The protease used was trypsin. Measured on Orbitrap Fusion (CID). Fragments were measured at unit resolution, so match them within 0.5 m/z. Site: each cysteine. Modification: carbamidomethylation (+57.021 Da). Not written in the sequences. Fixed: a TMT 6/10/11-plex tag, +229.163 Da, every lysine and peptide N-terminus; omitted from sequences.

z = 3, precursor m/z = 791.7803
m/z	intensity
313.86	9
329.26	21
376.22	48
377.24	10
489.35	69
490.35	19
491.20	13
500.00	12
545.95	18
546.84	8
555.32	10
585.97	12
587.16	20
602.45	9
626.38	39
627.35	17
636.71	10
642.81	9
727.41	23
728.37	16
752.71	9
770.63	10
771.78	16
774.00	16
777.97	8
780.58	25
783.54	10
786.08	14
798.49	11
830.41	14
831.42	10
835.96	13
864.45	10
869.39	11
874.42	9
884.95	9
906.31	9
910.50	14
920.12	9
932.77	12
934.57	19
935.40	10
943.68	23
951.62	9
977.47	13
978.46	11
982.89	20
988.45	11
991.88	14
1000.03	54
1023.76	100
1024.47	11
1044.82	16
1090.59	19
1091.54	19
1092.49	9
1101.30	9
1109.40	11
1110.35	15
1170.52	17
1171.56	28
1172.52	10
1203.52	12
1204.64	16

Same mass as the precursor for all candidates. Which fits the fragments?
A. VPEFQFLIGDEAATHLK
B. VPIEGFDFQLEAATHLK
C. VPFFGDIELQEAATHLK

It's A: VPEFQFLIGDEAATHLK.

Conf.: 99%
Peak labels: 489.35 is y2+, 1000.03 is b16++, 376.22 is y1+, 626.38 is y3+, 727.41 is y4+, 329.26 is b1+, 490.35 is y2+ M+1, 1090.59 is b7+, 1170.52 is y9+, 627.35 is y3+ M+1, 910.50 is y14++, 830.41 is b5+, 786.08 is parent-H2O+++, 977.47 is b6+, 585.97 is y9++, 500.00 is y7++, 798.49 is y5+, 869.39 is y6+, 555.32 is b3+, 377.24 is y1+ M+1, 602.45 is b8++, 313.86 is y3++, 642.81 is y10++, 874.42 is b14++